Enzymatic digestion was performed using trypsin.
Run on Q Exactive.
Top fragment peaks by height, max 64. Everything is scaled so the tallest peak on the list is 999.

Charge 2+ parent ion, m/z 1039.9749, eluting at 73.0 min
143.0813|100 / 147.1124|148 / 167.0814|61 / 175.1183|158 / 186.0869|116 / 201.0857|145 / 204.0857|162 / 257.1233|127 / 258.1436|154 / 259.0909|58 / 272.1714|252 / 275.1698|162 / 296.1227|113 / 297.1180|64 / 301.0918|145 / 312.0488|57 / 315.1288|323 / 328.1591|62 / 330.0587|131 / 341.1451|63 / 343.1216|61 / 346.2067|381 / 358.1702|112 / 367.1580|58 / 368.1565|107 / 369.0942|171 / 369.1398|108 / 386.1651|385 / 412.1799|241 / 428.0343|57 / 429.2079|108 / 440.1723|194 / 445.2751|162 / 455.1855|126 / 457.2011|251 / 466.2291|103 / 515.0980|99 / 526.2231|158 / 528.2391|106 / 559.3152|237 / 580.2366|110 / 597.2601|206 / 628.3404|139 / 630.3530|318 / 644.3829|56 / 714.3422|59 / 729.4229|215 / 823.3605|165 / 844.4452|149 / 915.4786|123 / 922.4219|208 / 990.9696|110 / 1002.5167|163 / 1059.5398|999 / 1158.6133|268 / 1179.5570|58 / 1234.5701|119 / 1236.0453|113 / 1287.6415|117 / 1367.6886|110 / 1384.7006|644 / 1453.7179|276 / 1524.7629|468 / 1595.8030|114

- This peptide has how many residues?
  Number of residues: 21.

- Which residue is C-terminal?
  The residue is lysine (K).

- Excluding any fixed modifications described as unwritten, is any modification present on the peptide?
  Yes, it has phosphorylation on S7.

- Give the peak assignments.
  y(1) = 147.1124, y(2) = 275.1698, y(3) = 346.2067, y(4) = 445.2751, y(5) = 559.3152, y(6) = 630.3530, y(7) = 729.4229, y(8) = 844.4452, y(9) = 915.4786, y(10) = 1002.5167, y(11) = 1059.5398, y(12) = 1158.6133, y(13) = 1287.6415, y(14) = 1384.7006, b(2) = 201.0857, b(3) = 315.1288, b(4) = 386.1651, b(5) = 457.2011, b(6) = 528.2391, y(2)-NH3 = 258.1436, y(15)-H3PO4 = 1453.7179, y(16)-H3PO4 = 1524.7629, y(17)-H3PO4 = 1595.8030, b(3)-H2O = 297.1180, b(4)-H2O = 368.1565, b(4)-NH3 = 369.1398, b(5)-NH3 = 440.1723, b(7)-H3PO4 = 597.2601, b(9)-H3PO4 = 823.3605, b(10)-H3PO4 = 922.4219, a(4) = 358.1702, a(5) = 429.2079, int(AA) = 143.0813, int(NA) = 186.0869, int(NAA) = 257.1233, int(NAAA) = 328.1591

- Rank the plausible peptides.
  #1 AENAAAS[Phospho]PEVGSADVANVAQK (99%)